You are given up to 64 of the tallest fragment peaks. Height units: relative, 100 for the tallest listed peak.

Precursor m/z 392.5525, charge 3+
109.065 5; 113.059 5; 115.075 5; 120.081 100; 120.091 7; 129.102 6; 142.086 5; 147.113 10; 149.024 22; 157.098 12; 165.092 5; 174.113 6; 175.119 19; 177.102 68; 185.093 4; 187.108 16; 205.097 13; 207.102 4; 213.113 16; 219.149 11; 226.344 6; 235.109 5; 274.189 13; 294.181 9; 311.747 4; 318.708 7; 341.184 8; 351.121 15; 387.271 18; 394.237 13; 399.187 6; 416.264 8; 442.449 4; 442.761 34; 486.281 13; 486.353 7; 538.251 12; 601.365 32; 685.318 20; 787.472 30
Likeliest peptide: GFSPK(cm)DVLVR
Posterior probability: 0.75
Runners-up: nothing close
Measured neutral mass: 1174.636 Da
Peak identities: y1 175.12, y2 274.19, y3 387.27, y5 601.37, y6 787.47, y6++ 394.24, y7++ 442.76, y8++ 486.28, b2 205.10, a2 177.10, int. SP-CO 157.10, int. SP 185.09, int. FS 235.11, int. PK(cm)D 399.19, immonium F 120.08

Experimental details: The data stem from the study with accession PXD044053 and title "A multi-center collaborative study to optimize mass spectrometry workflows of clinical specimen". Organism: Homo sapiens. The proteins underwent trypsin digestion. Dissociation method: HCD.